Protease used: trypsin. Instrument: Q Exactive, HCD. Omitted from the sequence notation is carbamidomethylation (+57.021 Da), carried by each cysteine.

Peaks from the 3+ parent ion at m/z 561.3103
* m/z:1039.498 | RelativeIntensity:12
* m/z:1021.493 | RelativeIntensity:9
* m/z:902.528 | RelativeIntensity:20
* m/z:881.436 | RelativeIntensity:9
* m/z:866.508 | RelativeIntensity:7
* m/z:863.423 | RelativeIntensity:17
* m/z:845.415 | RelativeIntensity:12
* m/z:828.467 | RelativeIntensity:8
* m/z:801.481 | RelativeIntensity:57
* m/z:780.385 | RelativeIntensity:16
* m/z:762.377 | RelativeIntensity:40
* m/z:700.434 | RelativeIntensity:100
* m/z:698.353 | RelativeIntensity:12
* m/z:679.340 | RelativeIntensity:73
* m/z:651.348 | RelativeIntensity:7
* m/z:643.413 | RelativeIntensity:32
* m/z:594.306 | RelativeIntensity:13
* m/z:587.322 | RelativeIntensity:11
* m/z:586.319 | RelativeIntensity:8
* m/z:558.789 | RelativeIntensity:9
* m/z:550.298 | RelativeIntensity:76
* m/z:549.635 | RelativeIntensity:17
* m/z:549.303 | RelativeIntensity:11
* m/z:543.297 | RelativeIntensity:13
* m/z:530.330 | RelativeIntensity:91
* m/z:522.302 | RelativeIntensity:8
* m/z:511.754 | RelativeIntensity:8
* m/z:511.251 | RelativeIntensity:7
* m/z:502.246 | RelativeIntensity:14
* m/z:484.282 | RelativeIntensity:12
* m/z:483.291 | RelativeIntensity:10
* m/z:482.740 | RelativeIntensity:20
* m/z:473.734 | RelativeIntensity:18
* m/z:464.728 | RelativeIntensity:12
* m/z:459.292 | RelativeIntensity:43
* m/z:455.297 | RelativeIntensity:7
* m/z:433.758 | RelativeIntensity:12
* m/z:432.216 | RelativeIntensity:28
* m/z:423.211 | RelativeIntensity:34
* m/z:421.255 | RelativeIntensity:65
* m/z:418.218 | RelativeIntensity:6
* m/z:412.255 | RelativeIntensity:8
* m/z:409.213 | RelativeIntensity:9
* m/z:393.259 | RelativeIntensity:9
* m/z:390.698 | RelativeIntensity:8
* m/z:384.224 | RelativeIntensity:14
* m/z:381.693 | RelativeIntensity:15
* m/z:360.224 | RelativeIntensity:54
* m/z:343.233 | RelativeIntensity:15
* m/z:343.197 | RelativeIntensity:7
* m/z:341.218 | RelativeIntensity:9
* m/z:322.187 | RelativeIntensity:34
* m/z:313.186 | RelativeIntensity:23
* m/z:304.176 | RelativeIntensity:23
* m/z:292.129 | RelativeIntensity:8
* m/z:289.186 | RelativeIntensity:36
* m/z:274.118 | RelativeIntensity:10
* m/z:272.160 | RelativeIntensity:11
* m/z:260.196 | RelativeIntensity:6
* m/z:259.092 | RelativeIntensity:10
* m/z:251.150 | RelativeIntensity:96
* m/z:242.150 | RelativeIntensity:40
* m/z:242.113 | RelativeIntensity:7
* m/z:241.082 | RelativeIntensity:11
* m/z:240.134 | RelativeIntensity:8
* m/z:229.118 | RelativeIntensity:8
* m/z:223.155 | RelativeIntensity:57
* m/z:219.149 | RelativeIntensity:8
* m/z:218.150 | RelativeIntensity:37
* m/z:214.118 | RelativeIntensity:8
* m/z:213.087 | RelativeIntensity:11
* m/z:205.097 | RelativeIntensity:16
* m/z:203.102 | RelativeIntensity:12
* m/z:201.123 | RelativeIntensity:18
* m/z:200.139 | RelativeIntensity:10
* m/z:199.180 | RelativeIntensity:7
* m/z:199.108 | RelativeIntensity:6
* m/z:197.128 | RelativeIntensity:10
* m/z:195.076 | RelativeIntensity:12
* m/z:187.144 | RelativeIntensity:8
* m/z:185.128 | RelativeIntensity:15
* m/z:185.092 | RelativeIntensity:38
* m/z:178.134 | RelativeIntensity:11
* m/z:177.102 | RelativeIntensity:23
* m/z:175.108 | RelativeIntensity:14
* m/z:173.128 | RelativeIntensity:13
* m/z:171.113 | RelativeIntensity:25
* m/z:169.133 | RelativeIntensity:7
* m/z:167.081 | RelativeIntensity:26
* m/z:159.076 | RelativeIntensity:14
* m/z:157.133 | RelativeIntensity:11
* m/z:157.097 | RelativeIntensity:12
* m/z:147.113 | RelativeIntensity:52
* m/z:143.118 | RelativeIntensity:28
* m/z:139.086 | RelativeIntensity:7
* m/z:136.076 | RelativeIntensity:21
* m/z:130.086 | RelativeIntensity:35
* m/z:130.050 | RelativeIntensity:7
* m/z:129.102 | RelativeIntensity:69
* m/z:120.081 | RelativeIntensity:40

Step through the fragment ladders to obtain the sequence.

The precursor sits at m/z 561.3103 with charge 3+, so the neutral mass is 1680.909 Da.

The y series goes from the C-terminus, and its starting value is water plus a proton (19.018):
y1 147.113: +128.095 = K
y2 218.150: +71.037 = A
y3 289.186: +71.036 = A
y4 360.224: +71.038 = A
y5 459.292: +99.068 = V
y6 530.330: +71.038 = A
y7 643.413: +113.083 = L/I
y8 700.434: +57.021 = G
y9 801.481: +101.047 = T
y10 902.528: +101.047 = T
End of the y ladder to MH+: 779.39 = an unassigned stretch

b series, N-terminal end first, starting from the mass of a proton (1.007):
b2 251.150: +250.143 = a gap that fits H + L/I (order open)
b3 322.187: +71.037 = A
b4 421.255: +99.068 = V
b5 550.298: +129.043 = E
b6 679.340: +129.042 = E
b7 780.385: +101.045 = T
b8 881.436: +101.051 = T
b10 1039.498: +158.062 = a gap that fits A + S, or G + T (order open)

These steps get as far as [250.143]AVEETTTGLAVAAAK, leaving the gaps open. Read L as L or I.

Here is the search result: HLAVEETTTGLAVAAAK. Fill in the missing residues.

The gap of 250.143 is HL, calculated 250.143.
Peptide mass: 1680.905 Da (calculated).

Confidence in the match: 0.99
Explained peaks: 129.102: y1-H2O, 130.086: y1-NH3, 143.118: internal-AV-CO, 147.113: y1, 157.133: internal-LA-CO, 159.076: internal-TG, 171.113: internal-AV, 175.108: internal-TT-CO, 185.092: internal-TT-H2O, 185.128: internal-LA, 200.139: y2-H2O, 201.123: y2-NH3, 203.102: internal-TT, 214.118: internal-AAA, 218.150: y2, 223.155: a2, 229.118: internal-VE, 241.082: internal-EE-H2O, 242.150: internal-GLA, 251.150: b2, 259.092: internal-EE, 272.160: y3-NH3, 289.186: y3, 304.176: b3-H2O, 313.186: internal-AVAA, 322.187: b3, 341.218: internal-GLAV, 343.197: y4-NH3, 360.224: y4, 381.693: b7-H2O(2+), 390.698: b7(2+), 393.259: a4, 421.255: b4, 432.216: b8-H2O(2+), 459.292: y5, 482.740: b9-H2O(2+), 511.251: b10-H2O(2+), 511.754: b10-H2O(2+) M+1, 522.302: a5, 530.330: y6, 550.298: b5, 643.413: y7, 651.348: a6, 679.340: b6, 700.434: y8, 762.377: b7-H2O, 780.385: b7, 801.481: y9, 863.423: b8-H2O, 881.436: b8, 902.528: y10, 1021.493: b10-H2O, 1039.498: b10